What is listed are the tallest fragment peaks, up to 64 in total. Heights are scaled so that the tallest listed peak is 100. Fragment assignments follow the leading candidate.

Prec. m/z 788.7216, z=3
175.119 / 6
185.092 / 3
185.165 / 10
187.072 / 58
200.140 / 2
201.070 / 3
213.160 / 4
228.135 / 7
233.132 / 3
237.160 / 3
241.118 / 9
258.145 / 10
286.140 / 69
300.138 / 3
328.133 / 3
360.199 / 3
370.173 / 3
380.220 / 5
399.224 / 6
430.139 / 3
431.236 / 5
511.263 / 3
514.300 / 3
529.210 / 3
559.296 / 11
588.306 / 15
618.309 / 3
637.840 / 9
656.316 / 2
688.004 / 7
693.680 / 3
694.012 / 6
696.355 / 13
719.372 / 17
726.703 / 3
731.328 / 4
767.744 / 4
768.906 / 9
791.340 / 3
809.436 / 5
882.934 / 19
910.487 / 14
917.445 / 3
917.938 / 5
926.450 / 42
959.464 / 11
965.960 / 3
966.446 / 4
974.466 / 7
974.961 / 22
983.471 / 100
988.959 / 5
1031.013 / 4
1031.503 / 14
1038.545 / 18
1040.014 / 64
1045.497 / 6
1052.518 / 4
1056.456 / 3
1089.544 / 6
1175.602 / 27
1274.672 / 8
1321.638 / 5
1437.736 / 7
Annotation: 175.119: y1 +R, 360.199: y3 +NA, 431.236: y4 +A, 559.296: y5 +Q, 696.355: y6 +H, 809.436: y7 +L, 910.487: y8 +T, 1038.545: y9 +Q, 1175.602: y10 +H, 588.306: y10²⁺, 1274.672: y11 +V, 637.840: y11²⁺, 1437.736: y12 +Y, 719.372: y12²⁺, 768.906: y13²⁺ +V, 882.934: y14²⁺ +C(nem), 926.450: y15²⁺ +S, 983.471: y16²⁺ +N, 1040.014: y17²⁺ +I, 693.680: y17³⁺, 1089.544: y18²⁺ +V, 726.703: y18³⁺, 187.072: b2 +DA, 286.140: b3 +V, 399.224: b4 +I, 511.263: y9-NH3²⁺, 917.445: y15-H2O²⁺, 917.938: y15-NH3²⁺, 974.466: y16-H2O²⁺, 974.961: y16-NH3²⁺, 1031.013: y17-H2O²⁺, 1031.503: y17-NH3²⁺, 258.145: a3, 185.165: int. VI-CO, 200.140: int. IN-CO, 213.160: int. VI, 228.135: int. IN, 300.138: int. C(nem)V-CO, 328.133: int. C(nem)V, 430.139: int. NSC(nem), 529.210: int. NSC(nem)V, 694.012: y17³⁺ M+1
Putative peptide: DAVINSC(nem)VYVHQTLHQANAR, probability 0.99
Molecular formula: C101H158N32O32S
Calculated monoisotopic mass: 2363.1441 Da
Error: -0.5 ppm
Share of listed intensity explained: 88%
From protein: Dynein heavy chain, cytoplasmic (Dhc64C, P37276)
Location: 3126-3145

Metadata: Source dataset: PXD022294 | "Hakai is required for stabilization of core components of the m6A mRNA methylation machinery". The material is from Drosophila melanogaster. Conditions of this sample: strain: S2R+; material: cells; genotype: control knockdown (lacZ dsRNA). Digest: trypsin. The instrument in this experiment was Q Exactive Plus; ions were fragmented by HCD.